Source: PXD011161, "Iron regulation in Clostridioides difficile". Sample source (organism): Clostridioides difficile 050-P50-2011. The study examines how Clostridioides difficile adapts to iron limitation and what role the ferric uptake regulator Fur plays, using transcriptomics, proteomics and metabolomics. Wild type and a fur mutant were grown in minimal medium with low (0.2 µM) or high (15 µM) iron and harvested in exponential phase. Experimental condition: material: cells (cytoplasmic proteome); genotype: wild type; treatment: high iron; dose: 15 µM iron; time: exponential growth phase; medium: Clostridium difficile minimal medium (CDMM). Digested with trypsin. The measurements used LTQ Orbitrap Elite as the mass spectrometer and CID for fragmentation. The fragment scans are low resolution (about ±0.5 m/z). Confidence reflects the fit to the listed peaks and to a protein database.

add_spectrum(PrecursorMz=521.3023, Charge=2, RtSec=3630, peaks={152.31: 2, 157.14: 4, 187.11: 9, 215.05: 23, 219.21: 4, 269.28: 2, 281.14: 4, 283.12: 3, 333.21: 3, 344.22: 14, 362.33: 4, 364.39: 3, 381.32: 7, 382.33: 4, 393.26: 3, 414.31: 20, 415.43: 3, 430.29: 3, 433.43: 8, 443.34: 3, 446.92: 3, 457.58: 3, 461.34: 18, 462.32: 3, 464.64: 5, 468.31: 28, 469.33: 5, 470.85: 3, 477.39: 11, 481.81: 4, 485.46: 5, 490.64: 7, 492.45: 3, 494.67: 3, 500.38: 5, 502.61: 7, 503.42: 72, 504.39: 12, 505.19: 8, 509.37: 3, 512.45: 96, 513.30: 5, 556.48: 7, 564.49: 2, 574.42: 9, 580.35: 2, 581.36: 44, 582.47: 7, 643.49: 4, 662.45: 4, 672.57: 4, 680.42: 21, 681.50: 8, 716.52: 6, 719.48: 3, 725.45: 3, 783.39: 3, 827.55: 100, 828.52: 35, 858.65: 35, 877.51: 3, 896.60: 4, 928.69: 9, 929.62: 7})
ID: LTFVLSYAK
Confidence: 0.99
Close rivals: none close
Modified residues: none
Molecular formula: C51H80N10O13
Bonds covered: 6 of 8
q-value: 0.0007
Neutral mass: 1040.590 Da
Assigned peaks:
* 187.11 = a2
* 215.05 = b2
* 344.22 = b3-H2O
* 362.33 = b3
* 381.32 = y3
* 414.31 = y7(2+)
* 443.34 = b4-H2O
* 461.34 = b4
* 462.32 = b4 isotope
* 468.31 = y4
* 469.33 = y4 isotope
* 512.45 = precursor-H2O(2+)
* 556.48 = b5-H2O
* 574.42 = b5
* 581.36 = y5
* 582.47 = y5 isotope
* 643.49 = b6-H2O
* 662.45 = y6-H2O
* 680.42 = y6
* 681.50 = y6 isotope
* 827.55 = y7
* 828.52 = y7 isotope
* 877.51 = b8-H2O
* 928.69 = y8